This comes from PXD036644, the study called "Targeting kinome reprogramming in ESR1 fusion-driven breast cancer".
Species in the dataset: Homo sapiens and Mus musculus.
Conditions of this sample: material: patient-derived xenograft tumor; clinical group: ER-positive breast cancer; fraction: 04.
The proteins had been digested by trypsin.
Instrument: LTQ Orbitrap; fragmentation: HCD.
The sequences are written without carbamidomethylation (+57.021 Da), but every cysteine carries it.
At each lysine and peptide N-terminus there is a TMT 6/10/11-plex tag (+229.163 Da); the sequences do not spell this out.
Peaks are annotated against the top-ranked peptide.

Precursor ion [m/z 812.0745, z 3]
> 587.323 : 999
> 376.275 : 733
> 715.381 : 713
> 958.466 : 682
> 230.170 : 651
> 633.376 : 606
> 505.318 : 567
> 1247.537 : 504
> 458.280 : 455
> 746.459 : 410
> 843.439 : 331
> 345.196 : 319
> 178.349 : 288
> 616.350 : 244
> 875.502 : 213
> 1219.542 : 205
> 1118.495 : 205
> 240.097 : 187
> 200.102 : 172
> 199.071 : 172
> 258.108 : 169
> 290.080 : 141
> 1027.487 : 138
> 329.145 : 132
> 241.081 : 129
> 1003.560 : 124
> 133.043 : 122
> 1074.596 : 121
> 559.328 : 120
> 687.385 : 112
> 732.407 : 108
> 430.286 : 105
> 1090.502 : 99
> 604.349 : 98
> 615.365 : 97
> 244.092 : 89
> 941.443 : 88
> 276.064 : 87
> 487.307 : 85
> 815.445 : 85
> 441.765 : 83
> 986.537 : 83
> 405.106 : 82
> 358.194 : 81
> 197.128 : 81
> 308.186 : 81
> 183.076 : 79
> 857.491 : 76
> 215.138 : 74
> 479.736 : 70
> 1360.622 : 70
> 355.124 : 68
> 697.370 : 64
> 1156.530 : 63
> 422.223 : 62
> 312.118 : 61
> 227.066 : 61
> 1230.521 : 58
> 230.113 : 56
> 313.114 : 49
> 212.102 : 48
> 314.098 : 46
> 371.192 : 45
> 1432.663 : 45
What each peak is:
587.323	b3
376.275	y1
715.381	b4
958.466	b6
230.170	intact tag
633.376	y3
505.318	y2
1247.537	b8
458.280	b2
746.459	y4
843.439	b5
345.196	b1
616.350	y3-NH3
875.502	y5
1219.542	a8
1118.495	b7
240.097	internal EQ-H2O
200.102	internal AQ
258.108	internal EQ
290.080	internal CE
329.145	internal AQE
1003.560	y6
133.043	immonium C(cam)
1074.596	y7
559.328	a3
687.385	a4
430.286	a2
1090.502	a7
615.365	y3-H2O
244.092	internal QD
941.443	b6-NH3
276.064	internal DC
487.307	y2-H2O
815.445	a5
986.537	y6-NH3
405.106	internal DCE
308.186	y3-H2O(2+)
857.491	y5-H2O
1360.622	b9
697.370	b4-H2O
1230.521	b8-NH3
230.113	internal EQ-CO
371.192	internal LEQ
What it could be: {"DLEQQDCEIAQEIQEK": "confident"}
Modified residues: only the fixed ones; Monoisotopic mass: 2433.2099 Da; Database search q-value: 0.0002; Neutral mass: 2433.202 Da